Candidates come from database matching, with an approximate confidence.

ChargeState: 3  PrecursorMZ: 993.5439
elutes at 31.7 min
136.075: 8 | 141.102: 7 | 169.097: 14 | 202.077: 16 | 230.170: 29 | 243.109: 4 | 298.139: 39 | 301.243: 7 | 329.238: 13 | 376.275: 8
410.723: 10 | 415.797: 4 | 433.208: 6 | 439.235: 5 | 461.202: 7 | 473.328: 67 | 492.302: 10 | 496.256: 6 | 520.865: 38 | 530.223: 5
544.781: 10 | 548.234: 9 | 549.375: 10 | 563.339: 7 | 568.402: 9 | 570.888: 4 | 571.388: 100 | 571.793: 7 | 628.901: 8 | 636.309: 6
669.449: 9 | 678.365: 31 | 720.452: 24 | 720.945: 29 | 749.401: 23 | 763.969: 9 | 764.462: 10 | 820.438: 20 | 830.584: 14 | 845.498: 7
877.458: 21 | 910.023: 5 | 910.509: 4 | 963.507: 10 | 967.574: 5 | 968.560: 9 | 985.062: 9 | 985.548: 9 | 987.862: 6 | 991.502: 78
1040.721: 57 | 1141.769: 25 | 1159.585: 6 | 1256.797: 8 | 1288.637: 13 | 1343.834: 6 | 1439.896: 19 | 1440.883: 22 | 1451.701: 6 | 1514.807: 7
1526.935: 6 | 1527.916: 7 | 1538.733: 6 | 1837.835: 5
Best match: [+229.1629]-VYADAAGNPAEYSPSN[+0.9840]TPLK[+229.1629]PK[+229.1629] (98%)
Modifications: a TMT 6/10/11-plex tag on the N-terminus, deamidation on N16, a TMT 6/10/11-plex tag on K20 and a TMT 6/10/11-plex tag on K22
Theoretical neutral mass: 2977.6005 Da
Error: +3.1 ppm
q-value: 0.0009
Measured neutral mass: 2977.610 Da
Order not fixed by the main ion series: P9-A10, P18-L19
Fragment assignments:
136.075: 8 Y immonium | 141.102: 7 internal-PA-28 | 169.097: 14 internal-PA | 202.077: 16 ? | 230.170: 29 intact tag | 243.109: 4 internal-AGN | 298.139: 39 internal-PAE | 301.243: 7 a1 | 329.238: 13 b1 | 376.275: 8 y1
410.723: 10 ? | 415.797: 4 y3^2 | 433.208: 6 ? | 439.235: 5 ? | 461.202: 7 internal-PAEY | 473.328: 67 y2 | 492.302: 10 b2 | 496.256: 6 ? | 520.865: 38 y5^2 | 530.223: 5 ?
544.781: 10 ? | 548.234: 9 internal-PAEYS | 549.375: 10 ? | 563.339: 7 b3 | 568.402: 9 internal-PLK[+229.1629] | 570.888: 4 ? | 571.388: 100 y6^2 | 571.793: 7 ? | 628.901: 8 y7^2 | 636.309: 6 ?
669.449: 9 internal-TPLK[+229.1629] | 678.365: 31 b4 | 720.452: 24 ? | 720.945: 29 y9^2 | 749.401: 23 b5 | 763.969: 9 ? | 764.462: 10 y10^2 | 820.438: 20 b6 | 830.584: 14 y3 | 845.498: 7 ?
877.458: 21 b7 | 910.023: 5 ? | 910.509: 4 y12^2 | 963.507: 10 a8 | 967.574: 5 ? | 968.560: 9 ? | 985.062: 9 ? | 985.548: 9 y14-18^2 | 987.862: 6 p-17^3 | 991.502: 78 b8
1040.721: 57 y5 | 1141.769: 25 y6 | 1159.585: 6 b10 | 1256.797: 8 y7 | 1288.637: 13 b11 | 1343.834: 6 y8 | 1439.896: 19 ? | 1440.883: 22 y9 | 1451.701: 6 b12 | 1514.807: 7 ?
1526.935: 6 ? | 1527.916: 7 y10 | 1538.733: 6 b13 | 1837.835: 5 b16

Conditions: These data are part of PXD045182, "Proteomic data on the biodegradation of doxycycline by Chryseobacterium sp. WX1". Taxonomy: Chryseobacterium sp. P567. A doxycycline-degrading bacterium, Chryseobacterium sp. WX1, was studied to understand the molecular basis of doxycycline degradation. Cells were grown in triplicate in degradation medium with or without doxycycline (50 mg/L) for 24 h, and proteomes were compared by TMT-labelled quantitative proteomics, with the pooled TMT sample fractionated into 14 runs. Conditions of this sample: strain: WX1; material: cells; time: 24 h; medium: doxycycline degradation medium. Protease used: trypsin. Fragmentation was carried out by HCD, with Orbitrap Exploris 480 as the instrument.